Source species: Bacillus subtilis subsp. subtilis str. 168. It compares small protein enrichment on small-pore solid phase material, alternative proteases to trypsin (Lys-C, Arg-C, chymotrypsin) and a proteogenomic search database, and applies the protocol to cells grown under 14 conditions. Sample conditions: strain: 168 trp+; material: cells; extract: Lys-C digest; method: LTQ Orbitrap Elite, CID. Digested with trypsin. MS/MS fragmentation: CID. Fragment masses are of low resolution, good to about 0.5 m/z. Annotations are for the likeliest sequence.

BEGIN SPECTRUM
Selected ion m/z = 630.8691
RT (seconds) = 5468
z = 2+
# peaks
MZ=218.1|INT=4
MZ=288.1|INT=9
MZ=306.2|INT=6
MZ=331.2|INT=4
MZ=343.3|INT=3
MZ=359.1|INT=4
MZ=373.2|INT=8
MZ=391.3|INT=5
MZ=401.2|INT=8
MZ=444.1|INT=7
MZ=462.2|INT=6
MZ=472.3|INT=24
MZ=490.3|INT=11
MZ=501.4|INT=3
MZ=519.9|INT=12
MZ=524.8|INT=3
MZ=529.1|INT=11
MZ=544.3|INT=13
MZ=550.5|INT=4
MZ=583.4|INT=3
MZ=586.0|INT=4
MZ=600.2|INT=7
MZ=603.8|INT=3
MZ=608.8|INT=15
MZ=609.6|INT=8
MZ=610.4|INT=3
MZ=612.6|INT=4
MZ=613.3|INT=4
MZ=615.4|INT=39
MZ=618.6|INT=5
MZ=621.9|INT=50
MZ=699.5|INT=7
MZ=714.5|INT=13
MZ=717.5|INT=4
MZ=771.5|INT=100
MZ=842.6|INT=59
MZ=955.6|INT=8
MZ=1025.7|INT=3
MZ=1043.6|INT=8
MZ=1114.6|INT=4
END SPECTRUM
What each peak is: 218.1 (y2 +AK) | 331.2 (y3 +L) | 544.3 (y5 +NV) | 615.4 (y6 +A) | 714.5 (y7 +V) | 771.5 (y8 +G) | 842.6 (y9 +A) | 955.6 (y10 +I) | 529.1 (y11^2 +T) | 306.2 (b3 +FGT) | 490.3 (b5 +IA) | 717.5 (b8 +GVA) | 1043.6 (b11 +NVL) | 1114.6 (b12 +A) | 519.9 (y11-18^2) | 288.1 (b3-18) | 401.2 (b4-18) | 472.3 (b5-18) | 699.5 (b8-18) | 1025.7 (b11-18) | 391.3 (a4) | 462.2 (a5) | 621.9 (prec-18^2)
Likeliest peptide: FGTIAGVANVLAK [secure]
Molecular formula: C58H97N15O16; Monoisotopic mass: 1259.7238 Da; Precursor mass error: -0.1 ppm; Matched intensity: 82%; Cleavages seen: 10 of 12; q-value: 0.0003; Residues the ladder does not order: F1-G2, N9-V10